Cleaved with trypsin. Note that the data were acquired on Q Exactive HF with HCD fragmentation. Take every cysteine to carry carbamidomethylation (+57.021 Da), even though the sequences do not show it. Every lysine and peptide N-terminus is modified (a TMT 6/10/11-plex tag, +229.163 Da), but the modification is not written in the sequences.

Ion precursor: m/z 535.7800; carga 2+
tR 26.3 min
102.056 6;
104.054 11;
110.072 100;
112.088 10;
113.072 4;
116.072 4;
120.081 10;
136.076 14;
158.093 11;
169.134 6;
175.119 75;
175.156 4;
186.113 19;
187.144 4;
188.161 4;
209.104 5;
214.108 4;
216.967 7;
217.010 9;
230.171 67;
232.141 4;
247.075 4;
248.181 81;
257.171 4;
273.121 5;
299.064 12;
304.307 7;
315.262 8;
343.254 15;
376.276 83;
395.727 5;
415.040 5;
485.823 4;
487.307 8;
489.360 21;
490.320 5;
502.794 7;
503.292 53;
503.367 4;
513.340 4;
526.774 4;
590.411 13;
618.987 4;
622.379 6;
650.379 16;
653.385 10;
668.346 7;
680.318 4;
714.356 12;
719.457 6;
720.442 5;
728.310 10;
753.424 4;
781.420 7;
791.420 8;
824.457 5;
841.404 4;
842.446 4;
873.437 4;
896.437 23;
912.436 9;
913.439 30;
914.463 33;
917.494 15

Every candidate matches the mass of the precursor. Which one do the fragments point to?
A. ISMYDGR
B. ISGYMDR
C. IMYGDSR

Answer: B

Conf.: highly likely, 95%
Ions assigned: y(1) 175.12, y(6) 728.31, b(1) 343.25, b(3) 487.31, b(4) 650.38, b(5) 781.42, b(6) 896.44, y(1)-NH3 158.09, y(2)-NH3 273.12, a(1) 315.26, a(4) 622.38, p-H2O^2 526.77, M immonium 104.05, R-NH3 immonium 112.09, Y immonium 136.08, whole tag 230.17